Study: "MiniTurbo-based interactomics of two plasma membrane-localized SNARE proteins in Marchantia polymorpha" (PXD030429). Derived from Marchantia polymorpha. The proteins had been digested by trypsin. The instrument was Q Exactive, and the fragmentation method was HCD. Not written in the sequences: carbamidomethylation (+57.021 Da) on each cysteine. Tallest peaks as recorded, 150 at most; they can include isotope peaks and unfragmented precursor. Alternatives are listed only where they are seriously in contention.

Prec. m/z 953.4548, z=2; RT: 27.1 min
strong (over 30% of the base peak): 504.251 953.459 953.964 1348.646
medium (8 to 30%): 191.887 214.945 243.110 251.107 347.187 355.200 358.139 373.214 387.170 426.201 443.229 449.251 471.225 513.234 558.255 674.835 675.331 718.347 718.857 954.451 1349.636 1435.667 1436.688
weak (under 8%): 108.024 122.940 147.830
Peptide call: AGNDISPTTDEKSSEQVK - 60%
Precursor neutral mass: 1904.895 Da
Fragment assignments:
m/z 243.110: b3
m/z 358.139: b4
m/z 443.229: a5
m/z 471.225: b5
m/z 558.255: b6
m/z 674.835: y12++
m/z 675.331: y12++ isotope
m/z 718.347: y13++
m/z 953.459: precursor++
m/z 953.964: precursor++ isotope
m/z 1348.646: y12
m/z 1435.667: y13